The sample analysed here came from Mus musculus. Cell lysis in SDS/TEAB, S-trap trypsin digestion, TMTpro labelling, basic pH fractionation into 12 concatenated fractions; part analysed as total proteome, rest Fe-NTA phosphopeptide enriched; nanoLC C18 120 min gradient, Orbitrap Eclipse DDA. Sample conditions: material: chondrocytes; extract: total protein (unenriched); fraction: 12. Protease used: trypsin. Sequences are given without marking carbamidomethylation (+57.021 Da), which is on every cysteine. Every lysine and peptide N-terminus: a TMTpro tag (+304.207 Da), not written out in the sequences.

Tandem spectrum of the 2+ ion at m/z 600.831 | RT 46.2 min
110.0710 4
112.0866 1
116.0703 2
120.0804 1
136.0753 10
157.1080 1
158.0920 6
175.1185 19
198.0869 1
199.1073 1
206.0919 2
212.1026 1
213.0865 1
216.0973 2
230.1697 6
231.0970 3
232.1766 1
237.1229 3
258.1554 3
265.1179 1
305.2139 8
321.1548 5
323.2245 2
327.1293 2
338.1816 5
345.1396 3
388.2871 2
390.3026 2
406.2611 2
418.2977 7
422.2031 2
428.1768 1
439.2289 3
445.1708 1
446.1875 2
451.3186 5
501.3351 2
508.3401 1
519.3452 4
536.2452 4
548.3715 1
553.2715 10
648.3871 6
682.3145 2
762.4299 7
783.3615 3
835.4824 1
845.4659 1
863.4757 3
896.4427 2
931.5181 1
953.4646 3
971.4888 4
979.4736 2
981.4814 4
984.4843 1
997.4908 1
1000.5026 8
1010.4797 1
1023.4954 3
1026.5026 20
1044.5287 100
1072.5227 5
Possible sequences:
- LTENTYR [99%]
Molecular formula: C46[13C]7H86N12[15N]2O17
Matched intensity: 37%
Cleavages seen: 6 of 6
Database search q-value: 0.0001
Taxon: Mus musculus
Order taken from the database: none
Assignments: imm(R-NH3) at 112.0866, imm(Y) at 136.0753, y1-H2O at 157.1080, y1-NH3 at 158.0920, y1 at 175.1185, tag ion at 305.2139, y2-NH3 at 321.1548, internal TEN-H2O at 327.1293, y2 at 338.1816, internal TEN at 345.1396, a1 at 390.3026, b1 at 418.2977, y3-NH3 at 422.2031, y3 at 439.2289, internal TENT at 446.1875, b2-H2O at 501.3351, b2 at 519.3452, y4-NH3 at 536.2452, y4 at 553.2715, b3 at 648.3871, y5 at 682.3145, b4 at 762.4299, y6 at 783.3615, a5 at 835.4824, b5-H2O at 845.4659, b5 at 863.4757